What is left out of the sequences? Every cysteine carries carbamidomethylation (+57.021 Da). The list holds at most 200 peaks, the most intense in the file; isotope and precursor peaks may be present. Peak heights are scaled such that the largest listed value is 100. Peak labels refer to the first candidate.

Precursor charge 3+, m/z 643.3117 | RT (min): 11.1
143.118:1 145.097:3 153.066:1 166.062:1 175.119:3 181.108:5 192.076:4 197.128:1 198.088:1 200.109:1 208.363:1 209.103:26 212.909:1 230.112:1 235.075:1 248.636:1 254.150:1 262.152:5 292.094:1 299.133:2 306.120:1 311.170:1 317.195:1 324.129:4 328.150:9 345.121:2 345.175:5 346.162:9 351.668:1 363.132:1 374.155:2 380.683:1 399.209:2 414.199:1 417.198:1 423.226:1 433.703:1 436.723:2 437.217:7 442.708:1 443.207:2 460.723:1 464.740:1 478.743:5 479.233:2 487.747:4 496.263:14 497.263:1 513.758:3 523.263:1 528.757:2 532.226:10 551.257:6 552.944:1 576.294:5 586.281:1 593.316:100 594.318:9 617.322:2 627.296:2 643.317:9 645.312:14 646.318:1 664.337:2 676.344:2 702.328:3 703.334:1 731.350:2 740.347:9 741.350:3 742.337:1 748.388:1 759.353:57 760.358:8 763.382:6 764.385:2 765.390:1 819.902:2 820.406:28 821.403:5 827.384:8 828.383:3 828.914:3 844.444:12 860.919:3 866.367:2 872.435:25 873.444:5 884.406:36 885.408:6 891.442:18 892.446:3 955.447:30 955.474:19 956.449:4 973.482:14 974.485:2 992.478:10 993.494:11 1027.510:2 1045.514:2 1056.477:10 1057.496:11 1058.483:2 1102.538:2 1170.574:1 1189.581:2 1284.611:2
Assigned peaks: 593.316 is y5, 759.353 is b8, 884.406 is y8, 955.447 is y9, 820.406 is y8-64, 209.103 is b2, 872.435 is b9, 955.474 is b10-18, 891.442 is y9-64, 645.312 is b6, 496.263 is y4, 973.482 is b10, 844.444 is a9, 532.226 is b5, 1056.477 is y10, 740.347 is y6, 346.162 is b3, 594.318 is y5 isotope, 328.150 is b3-18, 827.384 is y7, 760.358 is b8 isotope, 437.217 is internal HADI, 885.408 is y8 isotope, 763.382 is y7-64, 262.152 is y2, 576.294 is y5-17, 873.444 is b9 isotope, 181.108 is a2, 821.403 is y8-64 isotope, 324.129 is internal HAD, 956.449 is y9 isotope, 513.758 is b11-18^2+, 892.446 is y9-64 isotope, 741.350 is y6 isotope, 702.328 is b7, 175.119 is y1, 828.383 is y7 isotope, 627.296 is b6-18, 436.723 is b9^2+, 764.385 is y7-64 isotope, 974.485 is b10 isotope, 528.757 is y10^2+, 399.209 is y3, 479.233 is y4-17, 1170.574 is b13-18, 417.198 is b4, 433.703 is y8-18^2+, 292.094 is internal GSM[Oxidation], 414.199 is y7^2+, 363.132 is internal AGSM[Oxidation], 442.708 is y8^2+, 230.112 is internal TAG, 200.109 is y3^2+, 497.263 is y4 isotope, 351.668 is b7^2+, 248.636 is y4^2+, 235.075 is internal SM[Oxidation], 765.390 is y7-64 2nd isotope, 703.334 is b7 isotope, 646.318 is b6 isotope
Interpretation: AHHADIGGITAGSM[Oxidation]PPHSR
How sure: almost certain, 99%
PTMs: oxidation on M14 | Calculated monoisotopic mass: 1926.9119 Da | Share of listed intensity explained: 82% | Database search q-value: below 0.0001 | Source protein: 5-oxoprolinase (SMACR_03136, A0A8S8ZXX1) | Species: Sordaria macrospora | Order not fixed by the main ion series: A1-H2

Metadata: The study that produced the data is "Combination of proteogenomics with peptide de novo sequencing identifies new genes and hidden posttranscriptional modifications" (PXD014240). Material from Sordaria macrospora was analysed. Sample details: strain: R19027 (wild type); genotype: wild type; genome: PRJNA391581; material: mycelium; time: 7 days; medium: BMM liquid medium; method: trypsin digestion, pH 8. Digestion protease: trypsin.